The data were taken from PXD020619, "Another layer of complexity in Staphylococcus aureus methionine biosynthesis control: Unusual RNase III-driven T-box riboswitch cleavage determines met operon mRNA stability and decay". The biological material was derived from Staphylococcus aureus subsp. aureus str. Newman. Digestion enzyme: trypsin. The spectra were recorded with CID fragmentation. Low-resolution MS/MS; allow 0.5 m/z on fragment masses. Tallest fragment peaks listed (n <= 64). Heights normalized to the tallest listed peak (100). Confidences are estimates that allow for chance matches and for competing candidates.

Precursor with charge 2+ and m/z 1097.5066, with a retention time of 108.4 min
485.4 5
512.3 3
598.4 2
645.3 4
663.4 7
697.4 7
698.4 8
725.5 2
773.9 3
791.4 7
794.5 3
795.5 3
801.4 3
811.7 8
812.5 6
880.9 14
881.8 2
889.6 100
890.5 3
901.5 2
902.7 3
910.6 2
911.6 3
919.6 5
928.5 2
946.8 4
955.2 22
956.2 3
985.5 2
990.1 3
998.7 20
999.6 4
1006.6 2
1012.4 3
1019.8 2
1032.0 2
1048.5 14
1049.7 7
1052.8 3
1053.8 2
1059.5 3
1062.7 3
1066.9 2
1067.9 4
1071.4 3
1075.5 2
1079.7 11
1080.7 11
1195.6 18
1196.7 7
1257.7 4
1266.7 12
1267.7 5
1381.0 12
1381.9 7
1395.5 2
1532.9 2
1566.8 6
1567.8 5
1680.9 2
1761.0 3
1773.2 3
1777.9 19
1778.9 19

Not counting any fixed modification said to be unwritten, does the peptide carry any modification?
Reportable modification: yes; a heavy SILAC label on K18.

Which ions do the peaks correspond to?
598.4 [y9^2] | 645.3 [y5-18] | 663.4 [y5] | 791.4 [y6] | 889.6 [y14^2] | 901.5 [y7-18] | 910.6 [b8-18] | 911.6 [b8-17] | 919.6 [y7] | 928.5 [b8] | 955.2 [y15^2] | 998.7 [y16^2] | 999.6 [b9] | 1048.5 [y8] | 1049.7 [y8 isotope] | 1195.6 [y9] | 1196.7 [y9 isotope] | 1257.7 [b11-18] | 1266.7 [y10] | 1267.7 [y10 isotope] | 1566.8 [y12] | 1567.8 [y12 isotope] | 1680.9 [y13] | 1761.0 [y14-17] | 1777.9 [y14] | 1778.9 [y14 isotope]

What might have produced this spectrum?
1. VVSMPNWNAFEQQSEEYK(+8) (prob. 99%)